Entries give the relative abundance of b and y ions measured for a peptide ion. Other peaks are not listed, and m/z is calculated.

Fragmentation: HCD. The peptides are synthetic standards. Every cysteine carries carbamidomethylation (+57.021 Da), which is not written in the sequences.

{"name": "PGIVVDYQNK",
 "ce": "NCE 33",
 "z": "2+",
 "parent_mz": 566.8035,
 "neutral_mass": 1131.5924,
 "peak_list": [[147.113,27.5,"y1"],[155.081,100.0,"b2"],[261.156,27.6,"y2"],[268.166,72.8,"b3"],[367.234,19.7,"b4"],[389.214,8.9,"y3"],[466.302,7.5,"b5"],[552.278,30.4,"y4"],[581.329,10.1,"b6"],[667.305,30.3,"y5"],[766.373,46.6,"y6"],[865.441,47.8,"y7"],[872.451,5.4,"b8"],[978.525,6.8,"y8"],[1035.547,35.1,"y9"]]}

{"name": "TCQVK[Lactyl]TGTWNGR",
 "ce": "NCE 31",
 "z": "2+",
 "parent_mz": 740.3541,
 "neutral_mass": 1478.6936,
 "peak_list": [[175.119,31.9,"y1"],[232.140,27.4,"y2"],[346.183,12.0,"y3"],[474.726,0.7,"b8(2+)"],[496.251,3.2,"y8(2+)"],[532.263,18.1,"y4"],[624.788,7.0,"b10(2+)"],[633.310,15.8,"y5"],[689.329,0.8,"b5"],[690.332,67.8,"y6"],[791.379,93.9,"y7"],[847.398,3.7,"b7"],[991.496,100.0,"y8"],[1090.564,48.0,"y9"],[1134.525,2.4,"b9"],[1218.623,29.9,"y10"]]}

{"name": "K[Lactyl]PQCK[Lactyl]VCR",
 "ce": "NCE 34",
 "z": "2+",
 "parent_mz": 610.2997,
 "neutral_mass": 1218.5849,
 "peak_list": [[175.119,71.6,"y1"],[298.176,100.0,"b2"],[426.235,64.6,"b3"]]}

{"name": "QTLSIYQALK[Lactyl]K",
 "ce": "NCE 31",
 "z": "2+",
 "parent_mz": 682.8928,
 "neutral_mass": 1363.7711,
 "peak_list": [[147.113,76.0,"y1"],[230.114,60.9,"b2"],[343.198,25.8,"b3"],[347.229,86.8,"y2"],[411.740,7.8,"y6(2+)"],[430.230,15.1,"b4"],[460.313,28.8,"y3"],[531.350,46.9,"y4"],[659.409,27.7,"y5"],[822.472,100.0,"y6"],[834.436,5.5,"b7"],[935.556,28.6,"y7"],[1022.588,56.8,"y8"],[1135.672,45.7,"y9"],[1218.673,2.9,"b10"],[1236.720,3.7,"y10"]]}

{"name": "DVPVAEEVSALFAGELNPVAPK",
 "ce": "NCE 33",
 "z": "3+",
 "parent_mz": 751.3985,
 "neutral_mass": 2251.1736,
 "peak_list": [[147.113,80.5,"y1"],[215.103,37.0,"b2"],[244.166,82.9,"y2"],[312.155,29.0,"b3"],[313.187,6.3,"y6(2+)"],[315.203,49.7,"y3"],[411.224,12.5,"b4"],[482.261,6.8,"b5"],[511.324,53.6,"y5"],[571.814,7.9,"y11(2+)"],[625.367,26.2,"y6"],[738.451,8.2,"y7"],[740.346,8.3,"b7"],[839.415,17.3,"b8"],[924.515,75.3,"y9"],[995.552,46.5,"y10"],[1110.568,6.1,"b11"],[1142.620,100.0,"y11"],[1255.704,38.0,"y12"]]}

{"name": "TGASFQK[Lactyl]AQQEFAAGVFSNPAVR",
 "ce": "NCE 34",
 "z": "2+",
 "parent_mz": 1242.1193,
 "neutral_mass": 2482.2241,
 "peak_list": [[159.076,19.2,"b2"],[175.119,61.1,"y1"],[230.114,22.5,"b3"],[274.187,11.2,"y2"],[317.146,16.3,"b4"],[345.224,5.9,"y3"],[442.277,100.0,"y4"],[464.214,11.4,"b5"],[556.320,28.3,"y5"],[592.273,15.2,"b6"],[643.352,48.6,"y6"],[790.421,77.3,"y7"],[792.389,14.6,"b7"],[846.429,7.2,"y16(2+)"],[863.426,11.4,"b8"],[889.489,20.7,"y8"],[946.510,87.5,"y9"],[991.484,6.6,"b9"],[1017.548,77.6,"y10"],[1088.585,87.7,"y11"],[1119.543,4.6,"b10"],[1235.653,79.0,"y12"],[1248.585,3.3,"b11"],[1364.696,66.3,"y13"],[1492.754,61.1,"y14"],[1620.813,53.4,"y15"],[1691.850,76.4,"y16"],[1693.818,32.9,"b16"],[1891.966,27.3,"y17"]]}

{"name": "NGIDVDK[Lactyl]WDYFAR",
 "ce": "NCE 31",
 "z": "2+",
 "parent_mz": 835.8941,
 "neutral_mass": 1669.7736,
 "peak_list": [[172.072,94.6,"b2"],[175.119,46.2,"y1"],[246.156,18.7,"y2"],[285.156,66.3,"b3"],[393.224,16.7,"y3"],[400.183,25.8,"b4"],[529.259,1.1,"y7(2+)"],[556.288,48.7,"y4"],[614.278,1.7,"b6"],[671.315,42.3,"y5"],[778.873,1.8,"y12(2+)"],[814.394,7.8,"b7"],[857.394,53.0,"y6"],[1057.510,24.6,"y7"],[1115.500,3.5,"b9"],[1172.537,67.8,"y8"],[1271.605,33.7,"y9"],[1386.632,100.0,"y10"],[1499.717,6.2,"y11"],[1556.738,1.2,"y12"]]}

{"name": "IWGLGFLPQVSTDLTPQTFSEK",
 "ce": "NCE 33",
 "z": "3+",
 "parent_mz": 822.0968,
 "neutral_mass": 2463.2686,
 "peak_list": [[147.113,18.2,"y1"],[300.171,11.1,"b2"],[357.192,20.4,"b3"],[363.187,15.5,"y3"],[418.711,24.0,"y7(2+)"],[510.256,14.0,"y4"],[611.304,18.4,"y5"],[674.366,25.9,"b6"],[739.362,9.8,"y6"],[787.450,28.1,"b7"],[836.415,100.0,"y7"],[937.463,34.4,"y8"],[1050.547,25.5,"y9"],[1165.573,24.9,"y10"],[1266.621,14.1,"y11"],[1353.653,20.0,"y12"],[1452.722,12.6,"y13"]]}

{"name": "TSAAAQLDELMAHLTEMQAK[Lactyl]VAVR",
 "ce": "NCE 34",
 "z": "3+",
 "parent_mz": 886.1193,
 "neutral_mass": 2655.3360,
 "peak_list": [[175.119,22.6,"y1"],[189.087,24.6,"b2"],[260.124,48.6,"b3"],[274.187,8.9,"y2"],[331.161,30.2,"b4"],[345.224,20.7,"y3"],[402.198,12.8,"b5"],[444.293,18.7,"y4"],[530.257,5.7,"b6"],[643.341,3.5,"b7"],[644.409,15.2,"y5"],[715.446,27.8,"y6"],[727.893,26.3,"y12(2+)"],[763.411,6.5,"y13(2+)"],[828.932,9.6,"y14(2+)"],[843.505,23.5,"y7"],[885.474,6.0,"y15(2+)"],[887.411,35.7,"b9"],[949.995,13.5,"y16(2+)"],[974.545,34.2,"y8"],[1000.495,1.8,"b10"],[1007.508,27.9,"y17(2+)"],[1064.050,36.1,"y18(2+)"],[1103.588,33.5,"y9"],[1128.080,12.1,"y19(2+)"],[1163.598,26.6,"y20(2+)"],[1199.117,15.0,"y21(2+)"],[1204.635,100.0,"y10"],[1234.635,9.2,"y22(2+)"],[1278.151,1.7,"y23(2+)"],[1317.719,78.1,"y11"],[1454.778,61.6,"y12"],[1525.816,41.1,"y13"],[1656.856,20.4,"y14"],[1769.940,3.0,"y15"],[1898.983,1.8,"y16"]]}

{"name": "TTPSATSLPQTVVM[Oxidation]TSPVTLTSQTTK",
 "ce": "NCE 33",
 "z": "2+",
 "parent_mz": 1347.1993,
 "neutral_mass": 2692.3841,
 "peak_list": [[458.225,16.2,"b5"],[564.299,61.7,"y5"],[665.346,49.6,"y6"],[778.430,15.4,"y7"],[879.478,60.1,"y8"],[1075.599,100.0,"y10"],[1162.631,44.7,"y11"],[1263.679,28.5,"y12"],[1935.010,26.0,"y18"]]}

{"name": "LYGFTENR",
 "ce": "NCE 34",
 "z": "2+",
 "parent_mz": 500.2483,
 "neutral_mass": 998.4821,
 "peak_list": [[175.119,16.9,"y1"],[277.155,6.8,"b2"],[289.162,11.3,"y2"],[333.664,1.5,"y5(2+)"],[334.176,4.1,"b3"],[418.204,3.8,"y3"],[519.252,19.4,"y4"],[666.321,10.1,"y5"],[723.342,100.0,"y6"],[886.405,31.1,"y7"]]}